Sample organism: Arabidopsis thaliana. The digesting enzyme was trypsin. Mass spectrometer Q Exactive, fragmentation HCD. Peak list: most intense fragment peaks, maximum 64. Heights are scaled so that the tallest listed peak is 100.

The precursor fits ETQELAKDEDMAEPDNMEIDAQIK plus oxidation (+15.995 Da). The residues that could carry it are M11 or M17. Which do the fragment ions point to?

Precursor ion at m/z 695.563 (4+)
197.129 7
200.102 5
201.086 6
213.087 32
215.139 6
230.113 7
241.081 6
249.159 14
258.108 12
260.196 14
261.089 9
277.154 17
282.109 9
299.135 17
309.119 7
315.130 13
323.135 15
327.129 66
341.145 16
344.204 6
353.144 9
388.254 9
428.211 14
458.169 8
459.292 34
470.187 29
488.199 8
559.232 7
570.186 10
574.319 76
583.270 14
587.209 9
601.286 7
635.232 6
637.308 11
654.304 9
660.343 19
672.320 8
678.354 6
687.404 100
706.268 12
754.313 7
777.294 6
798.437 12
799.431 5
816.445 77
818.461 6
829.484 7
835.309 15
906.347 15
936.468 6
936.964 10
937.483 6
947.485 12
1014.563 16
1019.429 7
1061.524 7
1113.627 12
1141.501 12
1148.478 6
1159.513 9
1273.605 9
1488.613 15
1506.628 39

Modification site M11, peptide ETQELAKDEDM[Oxidation]AEPDNMEIDAQIK. Looking at y11²⁺ at 637.308, y8 at 947.485 and b13 at 1506.628, the match is with M11, not with M17.

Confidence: confident, 99%
Annotated peaks:
AQ internal: 200.102
AE internal: 201.086
b2-H2O: 213.087
TQ internal: 230.113
QE internal: 258.108
y2: 260.196
ME internal: 261.089
DAQ internal: 315.130
PDN internal: 327.129
b3-H2O: 341.145
y6²⁺: 344.204
y3: 388.254
IDAQ internal: 428.211
PDNM internal: 458.169
y4: 459.292
b4-H2O: 470.187
b4: 488.199
y5: 574.319
b5-H2O: 583.270
PDNME internal: 587.209
b5: 601.286
y11²⁺: 637.308
b6-H2O: 654.304
b6: 672.320
y6: 687.404
y7-H2O: 798.437
y7: 816.445
y8: 947.485
y9: 1061.524
b10-H2O: 1141.501
b10: 1159.513
y11: 1273.605
b13-H2O: 1488.613
b13: 1506.628